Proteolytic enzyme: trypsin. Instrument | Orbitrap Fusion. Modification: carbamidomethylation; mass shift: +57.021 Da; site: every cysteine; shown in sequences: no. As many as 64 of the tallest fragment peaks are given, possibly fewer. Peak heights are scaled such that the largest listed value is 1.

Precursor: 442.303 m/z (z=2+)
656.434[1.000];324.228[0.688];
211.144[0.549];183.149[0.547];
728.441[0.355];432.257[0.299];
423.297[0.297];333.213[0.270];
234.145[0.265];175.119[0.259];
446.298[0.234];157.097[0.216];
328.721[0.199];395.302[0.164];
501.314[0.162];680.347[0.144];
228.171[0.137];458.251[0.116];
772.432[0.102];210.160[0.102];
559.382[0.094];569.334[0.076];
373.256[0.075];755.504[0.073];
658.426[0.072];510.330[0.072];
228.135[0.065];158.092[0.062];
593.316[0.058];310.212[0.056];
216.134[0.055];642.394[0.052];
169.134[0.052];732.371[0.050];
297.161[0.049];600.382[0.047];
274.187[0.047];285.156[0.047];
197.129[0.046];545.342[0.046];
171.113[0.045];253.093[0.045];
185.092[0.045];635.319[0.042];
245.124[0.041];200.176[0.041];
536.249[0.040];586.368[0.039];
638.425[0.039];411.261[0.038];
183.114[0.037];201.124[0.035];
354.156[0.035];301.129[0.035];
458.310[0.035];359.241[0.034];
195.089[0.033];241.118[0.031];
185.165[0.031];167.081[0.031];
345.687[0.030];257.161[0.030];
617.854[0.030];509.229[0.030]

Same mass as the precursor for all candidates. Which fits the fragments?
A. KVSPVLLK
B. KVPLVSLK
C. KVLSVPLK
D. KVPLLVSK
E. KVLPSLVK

D, KVPLLVSK. Number of matched b and y ions: 4 for A, 6 for B, 4 for C, 8 for D and 6 for E.

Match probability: 0.99
Peak labels: 234.145 y2, 333.213 y3, 446.298 y4, 559.382 y5, 656.434 y6, 328.721 y6^2, 755.504 y7, 228.171 b2, 216.134 y2-H2O, 638.425 y6-H2O, 210.160 b2-H2O, 211.144 b2-NH3, 200.176 a2, 310.212 int VPL, 324.228 int PLL, 423.297 int VPLL, 510.330 int PLLVS